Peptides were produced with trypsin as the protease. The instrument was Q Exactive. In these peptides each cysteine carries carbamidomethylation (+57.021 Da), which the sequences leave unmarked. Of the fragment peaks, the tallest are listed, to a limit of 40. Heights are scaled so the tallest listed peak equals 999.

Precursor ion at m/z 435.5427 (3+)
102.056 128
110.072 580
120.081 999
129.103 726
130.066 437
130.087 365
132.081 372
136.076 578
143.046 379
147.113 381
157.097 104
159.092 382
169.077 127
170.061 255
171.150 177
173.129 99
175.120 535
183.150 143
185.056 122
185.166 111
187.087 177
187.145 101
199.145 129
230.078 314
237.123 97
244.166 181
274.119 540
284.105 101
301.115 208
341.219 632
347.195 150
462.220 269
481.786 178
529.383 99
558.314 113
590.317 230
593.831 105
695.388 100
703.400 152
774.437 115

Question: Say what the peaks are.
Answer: y1 147.113; y3 347.195; y4 462.220; y5 590.317; y6 703.400; y7 774.437; y1-H2O 129.103; y1-NH3 130.087; y2-NH3++ 130.066; b2-H2O 284.105; a2 274.119; internal DNA 301.115; E immonium 102.056; W immonium 159.092

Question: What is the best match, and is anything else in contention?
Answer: DWDNALKDAEK
Confidence: confident, 98%

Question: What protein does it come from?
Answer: Heat shock protein STI1 (NCU00714, Q7SET2), residues 53 to 63.

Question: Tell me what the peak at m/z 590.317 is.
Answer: At m/z 590.317: y5, corresponding to the last 5 residues (KDAEK), charge 1+.

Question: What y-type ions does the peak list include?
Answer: y1, y3, y4, y5, y6 and y7.

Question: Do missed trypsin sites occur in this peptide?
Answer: 1, on the C-terminal side of K7.